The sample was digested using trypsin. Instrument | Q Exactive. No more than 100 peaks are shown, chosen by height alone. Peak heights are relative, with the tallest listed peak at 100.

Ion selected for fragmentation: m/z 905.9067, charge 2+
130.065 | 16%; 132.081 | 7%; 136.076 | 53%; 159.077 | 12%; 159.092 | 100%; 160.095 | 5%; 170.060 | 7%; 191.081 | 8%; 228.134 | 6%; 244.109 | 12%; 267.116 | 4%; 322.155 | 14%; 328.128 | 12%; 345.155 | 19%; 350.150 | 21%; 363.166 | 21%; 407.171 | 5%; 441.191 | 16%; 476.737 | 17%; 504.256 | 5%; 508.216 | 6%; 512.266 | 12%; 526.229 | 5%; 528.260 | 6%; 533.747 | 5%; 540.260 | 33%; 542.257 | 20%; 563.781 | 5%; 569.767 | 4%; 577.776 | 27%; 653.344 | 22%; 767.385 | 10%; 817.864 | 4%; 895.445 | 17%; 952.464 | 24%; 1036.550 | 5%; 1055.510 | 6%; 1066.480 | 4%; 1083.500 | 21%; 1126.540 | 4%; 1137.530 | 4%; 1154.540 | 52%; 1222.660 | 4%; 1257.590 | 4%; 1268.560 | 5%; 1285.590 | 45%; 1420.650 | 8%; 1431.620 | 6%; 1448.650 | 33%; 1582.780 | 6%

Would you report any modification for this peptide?
No, nothing to report.

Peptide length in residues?
Length: 16 residues.

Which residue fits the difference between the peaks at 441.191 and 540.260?
The spacing of 99.069 matches valine (V), whose residue mass is 99.068.

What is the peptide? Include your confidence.
AMTHVINQGMAMYWGT [very high, 99%]

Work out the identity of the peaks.
imm(Y) 136.076, y2-18 159.077, imm(W) 159.092, imm(W) 13C 160.095, internal IN 228.134, internal WG 244.109, internal YW-28 322.155, y3-18 345.155, internal YW 350.150, y3 363.166, internal YWG 407.171, b4 441.191, b9(2+) 476.737, y4-18 508.216, a5 512.266, y4 526.229, b10-17(2+) 533.747, b5 540.260, b10(2+) 542.257, b11(2+) 577.776, b6 653.344, b7 767.385, b14(2+) 817.864, b8 895.445, b9 952.464, a10 1055.510, b10-17 1066.480, b10 1083.500, b11 1154.540, a12 1257.590, b12-17 1268.560, b12 1285.590, a13 1420.650, b13-17 1431.620, b13 1448.650

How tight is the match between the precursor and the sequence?
The computed m/z is 905.9073; the error is therefore -0.7 ppm.

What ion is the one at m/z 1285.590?
The signal at m/z 1285.590 corresponds to b12, namely the first 12 residues (AMTHVINQGMAM), charge 1+.

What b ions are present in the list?
b4, b5, b6, b7, b8, b9, b10, b11, b12, b13 and b14.

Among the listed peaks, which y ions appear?
y3 and y4.